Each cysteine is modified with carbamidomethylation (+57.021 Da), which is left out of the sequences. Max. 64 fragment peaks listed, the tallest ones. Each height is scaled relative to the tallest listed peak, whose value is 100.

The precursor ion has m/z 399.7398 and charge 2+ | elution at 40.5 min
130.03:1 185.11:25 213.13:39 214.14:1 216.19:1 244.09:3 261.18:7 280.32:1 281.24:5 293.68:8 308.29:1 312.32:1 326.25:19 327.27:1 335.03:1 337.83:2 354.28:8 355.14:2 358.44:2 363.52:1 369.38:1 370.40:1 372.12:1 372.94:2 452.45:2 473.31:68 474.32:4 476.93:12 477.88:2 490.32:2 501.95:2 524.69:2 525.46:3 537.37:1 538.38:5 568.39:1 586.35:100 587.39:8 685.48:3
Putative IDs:
#1 LVIPDNK (confidence 0.98)
Mods: none
Elemental formula: C36H63N9O11
Error: +0.4 ppm
Matched intensity: 82%
Protein's organism: Mesomycoplasma hyopneumoniae
Stretches of unproven order: P4-D5, N6-K7
Explained peaks: 261.18 is y2+; 473.31 is y4+; 586.35 is y5+; 293.68 is y5++; 685.48 is y6+; 213.13 is b2+; 326.25 is b3+; 538.38 is b5+; 244.09 is y2-NH3+; 185.11 is a2+; 474.32 is y4+ 13C; 587.39 is y5+ 13C

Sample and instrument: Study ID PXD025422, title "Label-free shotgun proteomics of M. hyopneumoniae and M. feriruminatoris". Species listed for the study: Mesomycoplasma hyopneumoniae 232 and Mycoplasma feriruminatoris. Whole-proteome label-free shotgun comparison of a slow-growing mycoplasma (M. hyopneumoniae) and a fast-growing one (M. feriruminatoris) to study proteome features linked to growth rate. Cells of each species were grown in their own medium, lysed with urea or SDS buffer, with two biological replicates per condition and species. Recorded for this sample: strain: 232; material: cells; medium: Hayflick medium without glucose with 0.5% sodium pyruvate; time: 48 h growth. Proteolysis was carried out with trypsin. Instrument: LTQ Orbitrap Velos, CID. Fragment m/z values are accurate only to about 0.5.